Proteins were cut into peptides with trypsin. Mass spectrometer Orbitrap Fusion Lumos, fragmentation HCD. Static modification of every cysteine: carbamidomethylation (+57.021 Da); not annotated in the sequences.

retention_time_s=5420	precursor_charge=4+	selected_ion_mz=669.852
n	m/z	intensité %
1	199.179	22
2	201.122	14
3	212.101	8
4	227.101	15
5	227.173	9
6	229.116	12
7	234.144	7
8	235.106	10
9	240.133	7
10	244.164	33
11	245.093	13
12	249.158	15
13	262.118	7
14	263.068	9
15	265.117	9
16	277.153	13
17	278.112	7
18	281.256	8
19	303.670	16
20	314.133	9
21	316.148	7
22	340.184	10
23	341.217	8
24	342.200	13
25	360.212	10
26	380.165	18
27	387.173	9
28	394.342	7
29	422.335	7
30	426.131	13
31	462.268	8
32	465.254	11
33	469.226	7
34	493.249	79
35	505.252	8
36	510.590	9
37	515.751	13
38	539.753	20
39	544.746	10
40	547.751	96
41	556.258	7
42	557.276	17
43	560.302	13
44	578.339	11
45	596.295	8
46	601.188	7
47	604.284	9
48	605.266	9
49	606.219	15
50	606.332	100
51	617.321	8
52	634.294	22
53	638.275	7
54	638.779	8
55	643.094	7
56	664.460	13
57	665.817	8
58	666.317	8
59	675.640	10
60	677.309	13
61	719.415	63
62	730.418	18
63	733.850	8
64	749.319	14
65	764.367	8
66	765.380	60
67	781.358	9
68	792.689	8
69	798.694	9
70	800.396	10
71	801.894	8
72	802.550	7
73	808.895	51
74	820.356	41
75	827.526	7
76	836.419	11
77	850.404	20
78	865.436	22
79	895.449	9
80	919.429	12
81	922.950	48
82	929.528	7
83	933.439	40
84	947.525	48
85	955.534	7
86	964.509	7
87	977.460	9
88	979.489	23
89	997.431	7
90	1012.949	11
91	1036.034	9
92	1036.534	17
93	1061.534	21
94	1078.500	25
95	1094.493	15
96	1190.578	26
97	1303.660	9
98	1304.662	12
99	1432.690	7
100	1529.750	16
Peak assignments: 505.252 [y4] | 634.294 [y5] | 749.319 [y6] | 820.356 [y7] | 933.439 [y8] | 1061.534 [y9] | 1190.578 [y10] | 1303.660 [y11] | 1432.690 [y12] | 1529.750 [y13] | 765.380 [y13++] | 510.590 [y13+++] | 808.895 [y14++] | 865.436 [y15++] | 922.950 [y16++] | 979.489 [y17++] | 1036.034 [y18++] | 380.165 [b4] | 493.249 [b5] | 606.332 [b6] | 303.670 [b6++] | 719.415 [b7] | 360.212 [b7++] | 947.525 [b9] | 955.534 [b18-H2O++] | 465.254 [a5] | 578.339 [a6] | 199.179 [int(LI-CO)] | 201.122 [int(IS)] | 227.101 [int(PE)] | 227.173 [int(LI)] | 229.116 [int(LD)] | 314.133 [int(SPE)] | 316.148 [int(DIS)] | 340.184 [int(PEI)] | 341.217 [int(NLI)] | 342.200 [int(LLD)] | 469.226 [int(PEIE)] | 1036.534 [y18++ M+1] | 1304.662 [y11 M+1]
ID: HGANLILLDISPEIEKLADELCGR
P(correct): 0.99
Chemical formula: C116H194N32O38S
Calculated mass: 2675.3953 Da
Cleavages seen: 17 of 23
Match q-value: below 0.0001
Observed mass: 2675.379 Da